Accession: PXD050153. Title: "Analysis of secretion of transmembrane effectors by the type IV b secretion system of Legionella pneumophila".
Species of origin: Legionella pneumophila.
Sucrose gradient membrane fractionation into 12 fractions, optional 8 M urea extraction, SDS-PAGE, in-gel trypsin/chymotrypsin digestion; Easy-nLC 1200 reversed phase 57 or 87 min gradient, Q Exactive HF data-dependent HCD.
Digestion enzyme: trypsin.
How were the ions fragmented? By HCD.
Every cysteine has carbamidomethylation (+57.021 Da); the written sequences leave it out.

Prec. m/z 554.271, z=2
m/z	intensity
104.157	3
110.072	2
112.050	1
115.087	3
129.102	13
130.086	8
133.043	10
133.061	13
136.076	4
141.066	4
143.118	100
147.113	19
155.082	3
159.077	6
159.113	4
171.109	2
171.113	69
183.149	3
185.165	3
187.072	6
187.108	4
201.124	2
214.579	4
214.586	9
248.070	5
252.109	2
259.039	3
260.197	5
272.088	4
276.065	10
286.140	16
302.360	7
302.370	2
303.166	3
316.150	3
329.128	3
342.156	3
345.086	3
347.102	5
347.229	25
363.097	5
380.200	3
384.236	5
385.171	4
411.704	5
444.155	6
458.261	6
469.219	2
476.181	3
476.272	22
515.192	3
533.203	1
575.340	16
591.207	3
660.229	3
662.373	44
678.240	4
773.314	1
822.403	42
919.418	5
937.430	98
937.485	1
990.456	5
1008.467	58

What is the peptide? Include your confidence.
VADCSVESLK (0.99)

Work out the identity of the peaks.
y1-H2O 129.102; y1-NH3 130.086; imm(C(cam)) 133.043; a2 143.118; y1 147.113; int(AD-CO) 159.077; int(SV-CO) 159.113; b2 171.113; int(AD) 187.072; int(SV) 187.108; int(SL) 201.124; int(CS) 248.070; y2 260.197; int(DC) 276.065; b3 286.140; int(SVE) 316.150; int(DCS-H2O) 345.086; int(ADC) 347.102; y3 347.229; int(DCS) 363.097; y7(2+) 411.704; y4-H2O 458.261; y8(2+) 469.219; int(CSVE) 476.181; y4 476.272; b5-H2O 515.192; b5 533.203; y5 575.340; y6 662.373; y7 822.403; y8-H2O 919.418; y8 937.430; y9-H2O 990.456; y9 1008.467

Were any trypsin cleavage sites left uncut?
Count: 0.